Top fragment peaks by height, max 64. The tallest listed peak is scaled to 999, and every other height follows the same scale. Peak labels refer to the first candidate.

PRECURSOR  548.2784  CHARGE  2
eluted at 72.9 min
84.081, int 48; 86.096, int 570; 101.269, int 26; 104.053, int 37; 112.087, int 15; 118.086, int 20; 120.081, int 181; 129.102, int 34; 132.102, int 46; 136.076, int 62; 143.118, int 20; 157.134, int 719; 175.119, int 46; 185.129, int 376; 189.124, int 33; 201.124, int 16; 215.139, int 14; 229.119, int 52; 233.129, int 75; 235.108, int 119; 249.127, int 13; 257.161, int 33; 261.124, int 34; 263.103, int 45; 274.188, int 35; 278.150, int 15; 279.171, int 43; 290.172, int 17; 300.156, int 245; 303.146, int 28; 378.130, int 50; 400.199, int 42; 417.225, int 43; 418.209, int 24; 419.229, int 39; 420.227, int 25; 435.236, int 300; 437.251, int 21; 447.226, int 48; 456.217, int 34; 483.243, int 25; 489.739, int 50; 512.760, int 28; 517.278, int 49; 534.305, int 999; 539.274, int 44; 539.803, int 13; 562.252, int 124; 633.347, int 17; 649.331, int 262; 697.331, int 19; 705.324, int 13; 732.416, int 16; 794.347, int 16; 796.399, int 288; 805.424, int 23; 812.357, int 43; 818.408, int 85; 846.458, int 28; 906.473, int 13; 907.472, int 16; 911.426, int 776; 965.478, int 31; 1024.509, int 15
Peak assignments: y1 +V (118.086); y2 +R (274.188); y3 +Y (437.251); y4 +P (534.305); y5 +D (649.331); y6 +F (796.399); y7 +D (911.426); y7^2 (456.217); y8 +L (1024.509); y8^2 (512.760); b2 +AL (185.129); b3 +D (300.156); b4 +F (447.226); b5 +D (562.252); b8^2 +PYR (489.739); y2-NH3 (257.161); y3-NH3 (420.227); y4-NH3 (517.278); a2 (157.134); a4 (419.229); p-H2O^2 (539.274); LD-CO internal (201.124); LD internal (229.119); PY-CO internal (233.129); DF-CO internal (235.108); PY internal (261.124); DF internal (263.103); DFD internal (378.130); PYR internal (417.225); imm(L/I) (86.096); imm(R-NH3) (112.087); imm(F) (120.081); imm(Y) (136.076)
Assignment: ALDFDPYRV
Certainty: 99%
Molecular formula: C51H74N12O15
Monoisotopic mass: 1094.5397 Da
Mass error: +2.4 ppm
Matched intensity: 83%
Species: Homo sapiens

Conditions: Taxonomy: Homo sapiens. Conditions of this sample: run type: fraction series; strain: SK-N-MC expressing HLA-A*02:01; material: cells; health: Ewing sarcoma; treatment: interferon gamma; dose: 100 IU/mL; time: 24 h; extract: HLA class I peptides (bb7.2 immunoprecipitation); fraction: 4. No protease was used to prepare these peptides. MS/MS on Orbitrap Fusion, fragmentation by HCD.